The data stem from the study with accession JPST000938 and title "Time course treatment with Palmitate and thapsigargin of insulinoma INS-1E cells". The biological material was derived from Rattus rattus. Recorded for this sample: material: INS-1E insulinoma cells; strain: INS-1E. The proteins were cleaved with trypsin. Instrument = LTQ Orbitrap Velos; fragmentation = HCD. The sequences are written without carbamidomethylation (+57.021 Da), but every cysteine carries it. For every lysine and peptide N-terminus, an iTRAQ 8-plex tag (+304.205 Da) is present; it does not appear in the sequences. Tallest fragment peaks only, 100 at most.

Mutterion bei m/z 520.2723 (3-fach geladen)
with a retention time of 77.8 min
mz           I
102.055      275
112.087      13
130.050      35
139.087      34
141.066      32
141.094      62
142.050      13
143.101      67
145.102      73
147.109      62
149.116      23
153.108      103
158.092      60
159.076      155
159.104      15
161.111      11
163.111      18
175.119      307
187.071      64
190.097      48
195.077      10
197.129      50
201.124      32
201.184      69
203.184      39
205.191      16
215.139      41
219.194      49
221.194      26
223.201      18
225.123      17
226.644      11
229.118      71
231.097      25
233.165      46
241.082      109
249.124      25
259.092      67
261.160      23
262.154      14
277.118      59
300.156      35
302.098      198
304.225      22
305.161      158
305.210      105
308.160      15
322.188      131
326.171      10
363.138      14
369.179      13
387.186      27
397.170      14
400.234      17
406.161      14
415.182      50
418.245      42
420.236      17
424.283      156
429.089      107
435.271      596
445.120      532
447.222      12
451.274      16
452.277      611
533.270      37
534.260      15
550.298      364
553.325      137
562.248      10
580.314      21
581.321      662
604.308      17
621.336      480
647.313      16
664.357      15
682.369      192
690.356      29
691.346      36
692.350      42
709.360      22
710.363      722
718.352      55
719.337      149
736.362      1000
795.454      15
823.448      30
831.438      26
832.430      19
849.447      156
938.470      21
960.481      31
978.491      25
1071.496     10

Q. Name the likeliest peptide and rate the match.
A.
1. FEELN[Deamidated]ADLFR (99%)

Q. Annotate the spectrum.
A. 175.119 (y1) | 322.188 (y2) | 435.271 (y3) | 550.298 (y4) | 621.336 (y5) | 736.362 (y6) | 849.447 (y7) | 978.491 (y8) | 452.277 (b1) | 581.321 (b2) | 710.363 (b3) | 823.448 (b4) | 938.470 (b5) | 158.092 (y1-NH3) | 305.161 (y2-NH3) | 418.245 (y3-NH3) | 533.270 (y4-NH3) | 604.308 (y5-NH3) | 718.352 (y6-H2O) | 719.337 (y6-NH3) | 831.438 (y7-H2O) | 960.481 (y8-H2O) | 692.350 (b3-H2O) | 424.283 (a1) | 553.325 (a2) | 682.369 (a3) | 795.454 (a4) | 159.076 (internal-N[Deamidated]A-CO) | 187.071 (internal-N[Deamidated]A) | 201.124 (internal-LN[Deamidated]-CO) | 229.118 (internal-LN[Deamidated]) | 231.097 (internal-EE-CO) | 233.165 (internal-LF-CO) | 241.082 (internal-EE-H2O) | 259.092 (internal-EE) | 261.160 (internal-LF) | 300.156 (internal-LN[Deamidated]A) | 302.098 (internal-N[Deamidated]AD) | 415.182 (internal-LN[Deamidated]AD) | 447.222 (internal-ADLF) | 102.055 (Imm-E) | 112.087 (Imm-R-NH3) | 305.210 (cleaved tag) | 832.430 (y7-H2O isotope)

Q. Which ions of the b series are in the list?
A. b1, b2, b3, b4 and b5.

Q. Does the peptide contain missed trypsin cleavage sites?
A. None.

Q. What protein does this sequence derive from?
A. Heat shock cognate 71 kDa protein (Hspa8, P63018, Rattus norvegicus), residues 302 to 311 (not unique: other genes encoding it, 6).

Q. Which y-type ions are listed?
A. y1, y2, y3, y4, y5, y6, y7 and y8.